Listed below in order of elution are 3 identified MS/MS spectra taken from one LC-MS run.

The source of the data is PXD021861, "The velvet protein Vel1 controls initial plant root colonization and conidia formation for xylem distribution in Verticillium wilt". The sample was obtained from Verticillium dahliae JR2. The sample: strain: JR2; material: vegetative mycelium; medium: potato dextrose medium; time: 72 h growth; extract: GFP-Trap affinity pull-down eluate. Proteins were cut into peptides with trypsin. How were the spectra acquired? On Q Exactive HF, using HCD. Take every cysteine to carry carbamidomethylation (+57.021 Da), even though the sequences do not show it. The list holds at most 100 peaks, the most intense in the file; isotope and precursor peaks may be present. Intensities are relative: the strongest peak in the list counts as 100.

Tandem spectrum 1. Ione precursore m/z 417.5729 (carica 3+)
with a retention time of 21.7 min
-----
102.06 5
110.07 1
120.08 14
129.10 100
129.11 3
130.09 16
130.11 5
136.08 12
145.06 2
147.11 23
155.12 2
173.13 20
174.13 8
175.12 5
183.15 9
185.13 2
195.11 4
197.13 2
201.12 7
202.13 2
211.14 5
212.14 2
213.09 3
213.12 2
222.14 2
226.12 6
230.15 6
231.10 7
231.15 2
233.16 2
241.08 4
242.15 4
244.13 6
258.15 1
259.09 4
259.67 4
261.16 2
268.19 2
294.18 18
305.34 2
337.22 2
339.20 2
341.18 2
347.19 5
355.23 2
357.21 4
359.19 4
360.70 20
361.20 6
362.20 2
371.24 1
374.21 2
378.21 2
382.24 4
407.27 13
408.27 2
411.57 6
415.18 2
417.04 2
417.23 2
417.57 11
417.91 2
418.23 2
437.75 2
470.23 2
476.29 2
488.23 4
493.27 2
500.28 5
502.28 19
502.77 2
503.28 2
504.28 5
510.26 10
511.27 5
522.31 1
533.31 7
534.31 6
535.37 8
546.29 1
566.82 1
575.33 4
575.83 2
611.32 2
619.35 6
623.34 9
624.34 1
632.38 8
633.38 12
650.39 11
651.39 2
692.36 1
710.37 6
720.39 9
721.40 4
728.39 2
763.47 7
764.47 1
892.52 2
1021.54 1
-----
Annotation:
147.11  y1 +K
294.18  y2 +F
407.27  y3 +L
535.37  y4 +K
268.19  y4(2+)
650.39  y5 +D
763.47  y6 +L
382.24  y6(2+)
892.52  y7 +E
1021.54  y8 +E
575.33  y9(2+) +K
230.15  b2 +TK
359.19  b3 +E
488.23  b4 +E
129.10  y1-18
130.09  y1-17
259.67  y4-17(2+)
632.38  y5-18
437.75  y7-18(2+)
502.28  y8-18(2+)
566.82  y9-17(2+)
212.14  b2-18
213.12  b2-17
341.18  b3-18
470.23  b4-18
411.57  precursor-18(3+)
417.57  precursor(3+)
357.21  internal LDK
504.28  internal DKLF
102.06  E immonium
120.08  F immonium
130.11  y1-18 iso1
408.27  y3 iso1
417.91  precursor(3+) iso1
502.77  y8-18(2+) iso1
503.28  y8-18(2+) iso2
575.83  y9(2+) iso1
651.39  y5 iso1
764.47  y6 iso1
Possible identities:
1. TKEELDKLFK (secure)
Precursor error: +4.0 ppm
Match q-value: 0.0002
Species: Verticillium dahliae

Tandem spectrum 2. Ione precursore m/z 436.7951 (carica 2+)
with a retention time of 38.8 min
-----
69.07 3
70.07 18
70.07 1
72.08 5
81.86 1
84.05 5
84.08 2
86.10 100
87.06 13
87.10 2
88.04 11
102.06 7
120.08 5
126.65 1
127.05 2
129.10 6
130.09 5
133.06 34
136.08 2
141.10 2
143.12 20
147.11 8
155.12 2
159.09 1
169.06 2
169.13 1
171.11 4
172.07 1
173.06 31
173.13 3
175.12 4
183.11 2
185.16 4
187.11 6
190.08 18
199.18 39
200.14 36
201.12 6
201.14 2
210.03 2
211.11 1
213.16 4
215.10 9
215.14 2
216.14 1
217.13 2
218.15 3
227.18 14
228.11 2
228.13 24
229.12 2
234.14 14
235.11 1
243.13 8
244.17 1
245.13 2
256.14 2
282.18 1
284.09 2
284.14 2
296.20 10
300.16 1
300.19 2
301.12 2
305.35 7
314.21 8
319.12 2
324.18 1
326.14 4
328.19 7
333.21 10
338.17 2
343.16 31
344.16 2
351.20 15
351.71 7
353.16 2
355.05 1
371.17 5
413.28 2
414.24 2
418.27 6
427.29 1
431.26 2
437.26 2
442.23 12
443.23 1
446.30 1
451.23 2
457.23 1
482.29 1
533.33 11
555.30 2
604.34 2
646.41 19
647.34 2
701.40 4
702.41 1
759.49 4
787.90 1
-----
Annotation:
147.11  y1 +K
234.14  y2 +S
333.21  y3 +V
446.30  y4 +I
533.33  y5 +S
646.41  y6 +L
759.49  y7 +L
227.18  b2 +IL
427.29  b4 +LS
129.10  y1-18
130.09  y1-17
216.14  y2-18
215.14  y4-17(2+)
199.18  a2
282.18  internal SIV-18
296.20  internal LLS-18
300.19  internal SIV
314.21  internal LLS
413.28  internal LSIV
72.08  V immonium
84.08  K-17 immonium
86.10  L/I immonium
87.10  L/I immonium iso1
Possible identities:
1. ILLSIVSK (secure)
Precursor error: +1.6 ppm
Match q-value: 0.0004

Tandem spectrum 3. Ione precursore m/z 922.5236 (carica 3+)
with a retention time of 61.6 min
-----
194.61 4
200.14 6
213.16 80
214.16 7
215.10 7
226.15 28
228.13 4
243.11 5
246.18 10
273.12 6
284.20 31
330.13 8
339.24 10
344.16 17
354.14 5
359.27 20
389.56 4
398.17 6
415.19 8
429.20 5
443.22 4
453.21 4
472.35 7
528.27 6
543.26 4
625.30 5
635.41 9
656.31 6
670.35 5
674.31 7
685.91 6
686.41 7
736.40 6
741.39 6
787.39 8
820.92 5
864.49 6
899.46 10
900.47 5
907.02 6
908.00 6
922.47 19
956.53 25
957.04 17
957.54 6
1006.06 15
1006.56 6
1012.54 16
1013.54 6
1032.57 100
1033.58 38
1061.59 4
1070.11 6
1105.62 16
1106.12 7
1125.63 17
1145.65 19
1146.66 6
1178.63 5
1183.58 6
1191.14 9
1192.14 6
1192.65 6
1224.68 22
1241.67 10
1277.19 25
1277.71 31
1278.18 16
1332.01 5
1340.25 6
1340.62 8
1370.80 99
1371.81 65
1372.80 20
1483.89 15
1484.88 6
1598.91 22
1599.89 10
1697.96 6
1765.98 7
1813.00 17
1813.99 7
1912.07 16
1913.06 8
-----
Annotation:
246.18  y2 +VK
359.27  y3 +L
472.35  y4 +I
635.41  y5 +Y
864.49  y7 +ND
1032.57  y9 +PA
1145.65  y10 +L
1370.80  y12 +PK
685.91  y12(2+)
1483.89  y13 +I
1598.91  y14 +D
1697.96  y15 +V
1813.00  y16 +D
907.02  y16(2+)
1912.07  y17 +V
956.53  y17(2+)
1006.06  y18(2+) +V
1070.11  y19(2+) +Q
1105.62  y20(2+) +A
1191.14  y22(2+) +GN
1241.67  y23(2+) +T
1277.19  y24(2+) +A
213.16  b2 +IV
284.20  b3 +A
1061.59  y19-17(2+)
200.14  internal QV-28
215.10  internal VD
226.15  internal PK
228.13  internal QV
243.11  internal GNA
273.12  internal TGN
330.13  internal DVD
339.24  internal IPK
344.16  internal ATGN
398.17  internal PAND
429.20  internal VDVD
674.31  internal PANDYI
214.16  b2 iso1
957.04  y17(2+) iso1
957.54  y17(2+) iso2
1033.58  y9 iso1
1106.12  y20(2+) iso1
1146.66  y10 iso1
1371.81  y12 iso1
1484.88  y13 iso1
1813.99  y16 iso1
Possible identities:
1. IVATGNAQVVDVDIPKLPANDYILVK (secure)
Precursor error: +4.2 ppm
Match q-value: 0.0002
Species: Verticillium dahliae